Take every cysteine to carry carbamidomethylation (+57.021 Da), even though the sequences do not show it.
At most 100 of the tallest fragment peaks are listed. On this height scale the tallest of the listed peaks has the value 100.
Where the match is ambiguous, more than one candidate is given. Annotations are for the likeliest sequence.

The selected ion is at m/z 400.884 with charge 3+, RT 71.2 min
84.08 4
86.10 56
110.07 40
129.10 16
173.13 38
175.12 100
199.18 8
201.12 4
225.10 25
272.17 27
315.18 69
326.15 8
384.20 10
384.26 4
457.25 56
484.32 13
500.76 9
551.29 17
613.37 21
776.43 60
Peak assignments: [(86.10, "imm L/I"), (110.07, "imm H"), (173.13, "a2"), (175.12, "y1"), (201.12, "b2"), (225.10, "internal-SH"), (272.17, "y2"), (326.15, "internal-TSH"), (457.25, "y7^2"), (484.32, "y4"), (500.76, "y8^2"), (551.29, "y9^2"), (613.37, "y5"), (776.43, "y6")]
Assignment: VTSHYEVIPR - almost certain
Monoisotopic mass: 1199.6299 Da
Cleavages seen: 8 of 9
Organism: Pseudomonas putida
Neutral mass: 1199.630 Da

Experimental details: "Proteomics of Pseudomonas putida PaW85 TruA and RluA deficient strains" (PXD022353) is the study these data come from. The sample derives from Pseudomonas putida KT2440. Sample details: strain: PaW85 (KT2440 isogenic); material: whole cells; genotype: truA deletion; medium: M9 glucose + casamino acids; time: mid-log phase. Enzyme: trypsin. Tandem mass spectra were obtained on LTQ Orbitrap XL.